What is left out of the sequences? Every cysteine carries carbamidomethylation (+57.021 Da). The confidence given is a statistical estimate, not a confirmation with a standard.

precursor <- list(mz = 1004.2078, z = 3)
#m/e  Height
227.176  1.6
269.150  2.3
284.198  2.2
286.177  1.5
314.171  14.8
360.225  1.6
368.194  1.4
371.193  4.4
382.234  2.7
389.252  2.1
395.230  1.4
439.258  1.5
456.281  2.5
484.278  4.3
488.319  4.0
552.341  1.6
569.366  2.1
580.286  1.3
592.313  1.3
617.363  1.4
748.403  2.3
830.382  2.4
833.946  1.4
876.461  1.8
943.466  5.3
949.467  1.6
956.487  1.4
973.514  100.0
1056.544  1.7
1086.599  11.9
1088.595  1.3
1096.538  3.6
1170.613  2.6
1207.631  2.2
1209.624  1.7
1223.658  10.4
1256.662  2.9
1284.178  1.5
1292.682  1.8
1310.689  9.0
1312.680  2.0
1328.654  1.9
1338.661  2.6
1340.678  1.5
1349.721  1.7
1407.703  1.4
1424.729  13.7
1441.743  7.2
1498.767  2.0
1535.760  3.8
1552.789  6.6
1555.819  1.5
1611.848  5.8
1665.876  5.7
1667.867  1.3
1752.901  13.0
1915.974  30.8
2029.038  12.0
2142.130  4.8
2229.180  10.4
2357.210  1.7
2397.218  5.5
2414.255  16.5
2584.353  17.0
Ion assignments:
- y3, 389.25
- y4, 488.32
- y5, 617.36
- y6, 748.40
- y7, 876.46
- y8, 973.51
- y9, 1086.60
- y10, 1223.66
- y11, 1310.69
- y12, 1424.73
- y13, 1552.79
- y14, 1665.88
- y15, 1752.90
- y16, 1915.97
- y17, 2029.04
- y18, 2142.13
- y19, 2229.18
- y20, 2357.21
- y21, 2414.26
- y21 2+, 1207.63
- y23, 2584.35
- y23 2+, 1292.68
- b3, 314.17
- b5, 484.28
- y8-NH3, 956.49
- y12-NH3, 1407.70
- y13-NH3, 1535.76
- y20-NH3 2+, 1170.61
- y21-NH3, 2397.22
- y23-NH3 2+, 1284.18
- a3, 286.18
- a5, 456.28
- internal LL, 227.18
- internal LLG, 284.20
Top candidate: AELLGLGQSLIYSIQNSHIPQMEVTLR 99%
PTMs: none; Calculated monoisotopic mass: 3009.5957 Da; Precursor mass error: +1.9 ppm; Explained intensity: 82%; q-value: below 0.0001; Order taken from the database: A1-L3, T25-R27

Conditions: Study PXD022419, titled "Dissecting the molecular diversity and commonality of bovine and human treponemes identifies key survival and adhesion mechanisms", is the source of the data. Experimental condition: organism: Treponema phagedenis; material: cell pellet. The digest was prepared with trypsin. Recorded on Q Exactive.